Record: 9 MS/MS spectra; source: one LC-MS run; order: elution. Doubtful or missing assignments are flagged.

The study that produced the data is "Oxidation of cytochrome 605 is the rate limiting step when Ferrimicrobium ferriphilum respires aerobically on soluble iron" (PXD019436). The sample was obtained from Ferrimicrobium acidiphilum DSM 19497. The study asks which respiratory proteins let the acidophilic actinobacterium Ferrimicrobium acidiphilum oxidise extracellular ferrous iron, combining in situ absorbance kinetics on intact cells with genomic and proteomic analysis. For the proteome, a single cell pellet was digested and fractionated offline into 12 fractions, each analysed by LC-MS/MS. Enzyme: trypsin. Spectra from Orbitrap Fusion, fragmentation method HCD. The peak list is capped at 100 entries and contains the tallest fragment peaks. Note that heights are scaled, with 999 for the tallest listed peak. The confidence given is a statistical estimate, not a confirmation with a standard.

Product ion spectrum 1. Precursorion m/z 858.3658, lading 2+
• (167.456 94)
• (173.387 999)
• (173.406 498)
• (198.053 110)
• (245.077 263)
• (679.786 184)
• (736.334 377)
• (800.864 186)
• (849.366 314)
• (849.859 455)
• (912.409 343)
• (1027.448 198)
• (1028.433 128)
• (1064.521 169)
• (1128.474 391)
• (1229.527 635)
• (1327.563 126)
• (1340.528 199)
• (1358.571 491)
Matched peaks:
b2: 245.077
y11++: 679.786
y12++: 736.334
y13++: 800.864
precursor-H2O++: 849.366
precursor-NH3++: 849.859
y7: 912.409
y8: 1027.448
y9: 1128.474
y10: 1229.527
y11: 1358.571
Top hit: N[+0.9840]EIETTDSDYDREK (90%)
Modified residues: deamidation on N1
Formula: C69H106N18O33
Mass error: +0.0 ppm
Matched intensity: 62%
Organism: Ferrimicrobium acidiphilum

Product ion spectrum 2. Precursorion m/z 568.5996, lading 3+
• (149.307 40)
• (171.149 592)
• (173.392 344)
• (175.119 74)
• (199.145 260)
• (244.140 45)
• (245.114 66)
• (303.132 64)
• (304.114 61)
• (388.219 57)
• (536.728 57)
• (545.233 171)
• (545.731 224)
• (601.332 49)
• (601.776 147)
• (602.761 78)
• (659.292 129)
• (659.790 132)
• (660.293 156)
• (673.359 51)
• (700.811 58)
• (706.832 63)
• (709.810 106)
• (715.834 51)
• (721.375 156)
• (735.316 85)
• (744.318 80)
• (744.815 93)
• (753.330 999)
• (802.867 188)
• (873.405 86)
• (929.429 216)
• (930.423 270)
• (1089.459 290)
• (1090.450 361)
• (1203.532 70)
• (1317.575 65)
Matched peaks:
a2: 171.149
y1: 175.119
b2: 199.145
int(STN): 303.132
y9-H2O++: 536.728
y9++: 545.731
y11++: 659.292
y11++ isotope: 659.790
y11++ 2nd isotope: 660.293
y12-H2O++: 700.811
y12++: 709.810
y13-H2O++: 744.318
y13-NH3++: 744.815
y13++: 753.330
y14++: 802.867
y7: 873.405
y8: 930.423
y9: 1090.450
y10: 1203.532
y11: 1317.575
Top hit: VVSTNIC[+57.0215]GSDQ[+0.9840]HMVR (60%); alternatively VVSTN[+0.9840]IC[+57.0215]GSDQHMVR (30%)
Organism: Ferrimicrobium acidiphilum

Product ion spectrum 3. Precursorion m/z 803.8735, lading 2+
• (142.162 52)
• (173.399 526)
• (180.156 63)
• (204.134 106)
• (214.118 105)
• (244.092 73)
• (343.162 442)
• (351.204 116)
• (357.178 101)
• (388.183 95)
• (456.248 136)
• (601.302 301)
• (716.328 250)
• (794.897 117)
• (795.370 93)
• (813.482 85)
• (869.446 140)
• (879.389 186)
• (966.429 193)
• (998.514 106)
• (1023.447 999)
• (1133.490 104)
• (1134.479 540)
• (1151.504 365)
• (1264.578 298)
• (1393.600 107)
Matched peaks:
y2: 204.134
b2: 214.118
int(NQ[+0.9840]): 244.092
b3: 343.162
y3: 351.204
int(NQ[+0.9840]L): 357.178
b4: 456.248
y5: 601.302
y6: 716.328
precursor-NH3++: 795.370
y7: 879.389
y8: 966.429
y9: 1023.447
y10-H2O: 1133.490
y10-NH3: 1134.479
y10: 1151.504
y11: 1264.578
Top hit: VNQ[+0.9840]LQGSYN[+0.9840]SYFGK (60%); alternatively VN[+0.9840]QLQGSYN[+0.9840]SYFGK (35%)
Organism: Ferrimicrobium acidiphilum

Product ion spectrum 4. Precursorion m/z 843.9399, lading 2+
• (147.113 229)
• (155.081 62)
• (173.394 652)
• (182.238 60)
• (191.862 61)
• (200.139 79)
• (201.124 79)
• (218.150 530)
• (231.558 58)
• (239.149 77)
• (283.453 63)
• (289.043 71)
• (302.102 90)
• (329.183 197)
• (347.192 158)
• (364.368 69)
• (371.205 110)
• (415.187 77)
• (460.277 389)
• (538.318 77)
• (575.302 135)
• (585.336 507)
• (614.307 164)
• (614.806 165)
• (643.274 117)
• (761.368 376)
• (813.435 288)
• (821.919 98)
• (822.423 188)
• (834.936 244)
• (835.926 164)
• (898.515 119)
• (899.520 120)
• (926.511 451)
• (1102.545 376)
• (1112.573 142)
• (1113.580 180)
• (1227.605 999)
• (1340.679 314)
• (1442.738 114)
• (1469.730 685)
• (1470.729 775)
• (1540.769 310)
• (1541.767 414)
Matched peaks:
y1: 147.113
y2-H2O: 200.139
y2-NH3: 201.124
y2: 218.150
b2-NH3: 239.149
y3-H2O: 329.183
y3: 347.192
b3: 371.205
y4: 460.277
y5: 575.302
b5: 585.336
b11++: 614.307
b11++ isotope: 614.806
int(PMIGQ[+0.9840]D): 643.274
y7: 761.368
b7: 813.435
precursor-H2O++: 834.936
a8: 898.515
a8 isotope: 899.520
b8: 926.511
y10: 1102.545
b10: 1112.573
b10 isotope: 1113.580
b11: 1227.605
b12: 1340.679
b13: 1469.730
b13 isotope: 1470.729
b14: 1540.769
b14 isotope: 1541.767
Top hit: VRDLTPMIGQ[+0.9840]DIEAK (98%)
Modified residues: deamidation on Q10
Formula: C72H123N19O25S
Mass error: -0.3 ppm
Matched intensity: 82%
Organism: Ferrimicrobium acidiphilum

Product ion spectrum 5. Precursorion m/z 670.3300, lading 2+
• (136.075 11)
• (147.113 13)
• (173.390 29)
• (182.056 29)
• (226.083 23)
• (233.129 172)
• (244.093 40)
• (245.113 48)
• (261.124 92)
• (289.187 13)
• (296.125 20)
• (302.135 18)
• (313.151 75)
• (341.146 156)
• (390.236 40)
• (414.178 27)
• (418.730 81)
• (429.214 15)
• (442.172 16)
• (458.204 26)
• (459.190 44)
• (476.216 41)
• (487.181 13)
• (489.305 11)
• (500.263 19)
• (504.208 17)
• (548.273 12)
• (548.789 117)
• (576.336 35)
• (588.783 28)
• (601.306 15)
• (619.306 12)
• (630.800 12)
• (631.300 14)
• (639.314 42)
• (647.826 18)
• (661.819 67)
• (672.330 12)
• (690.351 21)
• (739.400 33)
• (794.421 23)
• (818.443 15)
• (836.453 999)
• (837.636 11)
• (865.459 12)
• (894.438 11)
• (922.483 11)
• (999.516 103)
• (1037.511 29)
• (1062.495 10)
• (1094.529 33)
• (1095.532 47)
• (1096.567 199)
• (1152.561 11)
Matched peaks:
imm. Y: 136.075
y1: 147.113
b2-H2O: 226.083
int(PY-CO): 233.129
b2: 244.093
int(PY): 261.124
y3: 289.187
a3: 313.151
b3: 341.146
y4: 390.236
y8++: 418.730
a4: 476.216
b4-NH3: 487.181
y5: 489.305
y9++: 500.263
b4: 504.208
int(PYSVT): 548.273
y10++: 548.789
y6: 576.336
int(PYSVTA): 619.306
precursor-NH3++: 661.819
y7: 739.400
y8-H2O: 818.443
y8: 836.453
y9: 999.516
y10: 1096.567
Top hit: [+27.9949]-TNPYPYSVTAAK (85%)
Modified residues: formylation on the N-terminus
Formula: C61H90N14O20
Mass error: -0.1 ppm
Matched intensity: 79%
Organism: Ferrimicrobium acidiphilum

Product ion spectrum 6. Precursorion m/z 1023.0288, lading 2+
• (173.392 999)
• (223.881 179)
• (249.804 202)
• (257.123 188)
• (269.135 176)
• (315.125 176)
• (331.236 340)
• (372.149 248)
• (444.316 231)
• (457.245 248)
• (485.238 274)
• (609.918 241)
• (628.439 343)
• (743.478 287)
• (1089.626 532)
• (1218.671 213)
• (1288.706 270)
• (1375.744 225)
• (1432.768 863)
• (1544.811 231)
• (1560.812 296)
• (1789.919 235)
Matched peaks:
b3: 257.123
y3: 331.236
b4: 372.149
y4: 444.316
b5: 485.238
y6: 628.439
y7: 743.478
y11: 1089.626
y13: 1288.706
y14: 1375.744
y15: 1432.768
y16: 1560.812
Top hit: GAQDLQGSAQTSSAN[+0.9840]LAIIAK (95%)
Modified residues: deamidation on N15
Formula: C85H145N25O33
Mass error: -0.3 ppm
Matched intensity: 59%
Organism: Ferrimicrobium acidiphilum

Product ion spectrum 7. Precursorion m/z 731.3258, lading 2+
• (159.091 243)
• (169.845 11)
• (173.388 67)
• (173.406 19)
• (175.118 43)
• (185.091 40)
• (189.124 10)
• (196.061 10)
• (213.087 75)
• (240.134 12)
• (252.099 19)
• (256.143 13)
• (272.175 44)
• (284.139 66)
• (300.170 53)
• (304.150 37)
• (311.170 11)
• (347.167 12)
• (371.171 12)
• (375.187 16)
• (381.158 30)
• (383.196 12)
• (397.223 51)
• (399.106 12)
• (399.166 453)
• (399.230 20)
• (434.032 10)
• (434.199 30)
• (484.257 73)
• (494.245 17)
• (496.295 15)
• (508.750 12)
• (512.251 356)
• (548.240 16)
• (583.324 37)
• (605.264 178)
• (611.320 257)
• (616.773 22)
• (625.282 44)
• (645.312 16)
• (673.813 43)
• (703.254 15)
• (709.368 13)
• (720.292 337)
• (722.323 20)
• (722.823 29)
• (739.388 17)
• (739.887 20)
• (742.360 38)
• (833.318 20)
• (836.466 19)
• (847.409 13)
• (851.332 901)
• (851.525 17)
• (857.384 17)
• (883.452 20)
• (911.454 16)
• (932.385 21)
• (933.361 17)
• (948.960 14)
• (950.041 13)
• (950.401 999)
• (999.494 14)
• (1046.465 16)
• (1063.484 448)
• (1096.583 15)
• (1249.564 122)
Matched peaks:
imm. W: 159.091
y1: 175.118
a2: 185.091
b2: 213.087
int(PW-CO): 256.143
int(WL-CO): 272.175
int(PW): 284.139
int(WL): 300.170
y3: 347.167
a3: 371.171
b3-H2O: 381.158
int(PWL): 397.223
b3: 399.166
y4: 434.199
a4: 484.257
b4-H2O: 494.245
int(PWLV): 496.295
b4: 512.251
y5: 548.240
a5: 583.324
y6: 605.264
b5: 611.320
y11-NH3++: 616.773
y11++: 625.282
y12++: 673.813
y7: 720.292
precursor-H2O++: 722.323
precursor-H2O++ isotope: 722.823
b6: 742.360
y8-H2O: 833.318
y8: 851.332
b7: 857.384
y9-H2O: 932.385
y9: 950.401
y10-NH3: 1046.465
y10: 1063.484
y11: 1249.564
Top hit: DPWLVMN[+0.9840]GNSGDR (99%)
Modified residues: deamidation on N7
Formula: C61H92N18O22S
Mass error: +1.1 ppm
Matched intensity: 91%
Organism: Ferrimicrobium acidiphilum

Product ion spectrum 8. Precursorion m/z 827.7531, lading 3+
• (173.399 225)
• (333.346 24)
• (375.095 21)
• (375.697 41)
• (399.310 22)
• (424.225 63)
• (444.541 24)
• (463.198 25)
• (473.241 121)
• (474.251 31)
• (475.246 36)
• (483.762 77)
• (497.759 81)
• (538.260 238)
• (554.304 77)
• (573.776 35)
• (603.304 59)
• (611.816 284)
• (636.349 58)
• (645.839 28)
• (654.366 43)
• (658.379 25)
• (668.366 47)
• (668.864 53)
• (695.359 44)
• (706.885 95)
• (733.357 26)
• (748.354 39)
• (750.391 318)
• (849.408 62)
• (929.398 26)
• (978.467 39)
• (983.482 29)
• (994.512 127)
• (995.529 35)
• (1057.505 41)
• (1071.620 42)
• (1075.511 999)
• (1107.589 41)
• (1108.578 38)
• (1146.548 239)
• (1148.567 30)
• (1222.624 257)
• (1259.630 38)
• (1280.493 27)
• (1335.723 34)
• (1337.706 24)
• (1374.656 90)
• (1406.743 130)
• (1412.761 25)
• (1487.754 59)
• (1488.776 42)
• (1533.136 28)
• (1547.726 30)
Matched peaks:
b7++: 375.697
b8++: 424.225
int(PFLD): 473.241
b9++: 497.759
y8++: 538.260
b10++: 554.304
y9++: 573.776
b11-NH3++: 603.304
b11++: 611.816
b6: 636.349
b12++: 668.366
b12++ isotope: 668.864
b13-NH3++: 695.359
b7-NH3: 733.357
b7: 750.391
y6: 849.408
y7: 978.467
b9: 994.512
y8-H2O: 1057.505
y8: 1075.511
b10: 1107.589
y9: 1146.548
b11: 1222.624
y10: 1259.630
b12: 1335.723
y11: 1374.656
b13: 1406.743
y12: 1487.754
Top hit: LHGVTQNPFLDLAPETW[+3.9949]YFTK (85%)
Modified residues: oxidation to kynurenine on W17
Formula: C117H169N27O33
Mass error: -0.1 ppm
Matched intensity: 77%
Organism: Ferrimicrobium acidiphilum

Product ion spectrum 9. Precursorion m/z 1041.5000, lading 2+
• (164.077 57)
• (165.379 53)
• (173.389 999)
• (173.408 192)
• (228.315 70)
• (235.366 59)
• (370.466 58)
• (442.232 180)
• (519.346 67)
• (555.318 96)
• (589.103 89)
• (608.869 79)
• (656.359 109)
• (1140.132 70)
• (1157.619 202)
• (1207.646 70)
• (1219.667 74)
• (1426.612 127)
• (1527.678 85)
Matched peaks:
b5: 442.232
b6: 555.318
b7: 656.359
y13: 1426.612
y14: 1527.678
Top hit: AIDAAITPLEAAYDSDLGEF (60%)